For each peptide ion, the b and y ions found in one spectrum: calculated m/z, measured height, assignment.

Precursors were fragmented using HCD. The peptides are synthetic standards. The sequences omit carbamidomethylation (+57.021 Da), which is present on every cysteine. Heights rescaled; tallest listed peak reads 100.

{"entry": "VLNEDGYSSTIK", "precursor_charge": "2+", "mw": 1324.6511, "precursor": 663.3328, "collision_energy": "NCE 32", "mz": [147.113,213.160,260.197,327.203,361.245,448.277,456.245,535.309,557.257,571.272,613.799,698.372,755.393,870.420,999.463,1113.506,1226.590], "i": [8,40,5,12,7,11,3,26,2,1,2,8,45,54,37,100,11], "assignment": ["y1","b2","y2","b3","y3","y4","b4","y5","y10^2","b5","y11^2","y6","y7","y8","y9","y10","y11"]}

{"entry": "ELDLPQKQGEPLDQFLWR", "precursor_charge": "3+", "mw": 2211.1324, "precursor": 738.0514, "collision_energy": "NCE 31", "mz": [175.119,243.134,358.161,361.198,471.245,474.282,537.790,621.351,694.852,696.356,732.372,749.409,758.899,822.928,824.451,864.436,871.455,927.997,952.510,977.520,985.510,1009.531,1074.573,1138.574,1203.616,1260.637,1388.696,1516.791], "i": [16,10,42,18,5,16,54,23,2,2,10,45,21,3,2,62,68,9,2,23,13,4,100,19,5,16,10,6], "assignment": ["y1","b2","b3","y2","b4","y3","y8^2","y4","y11^2","b6","b13^2","y5","y12^2","y13^2","b7","y6","y14^2","y15^2","b8","y7","y16^2","b9","y8","b10","y9","y10","y11","y12"]}

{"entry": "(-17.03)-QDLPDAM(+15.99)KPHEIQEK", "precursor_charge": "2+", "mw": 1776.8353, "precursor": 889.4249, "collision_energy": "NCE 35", "mz": [147.113,276.155,340.150,404.214,517.298,552.230,566.758,613.814,623.267,631.280,646.341,671.327,719.853,776.395,783.400,880.452,1008.547,1226.620,1261.552,1438.699], "i": [16,13,3,19,24,31,5,15,16,8,22,4,31,8,14,100,18,5,5,5], "assignment": ["y1","y2","b3","y3","y4","b5","b10^2","y10^2","b6","b11^2","y5","y11^2","y12^2","y13^2","y6","y7","y8","y10","b11","y12"]}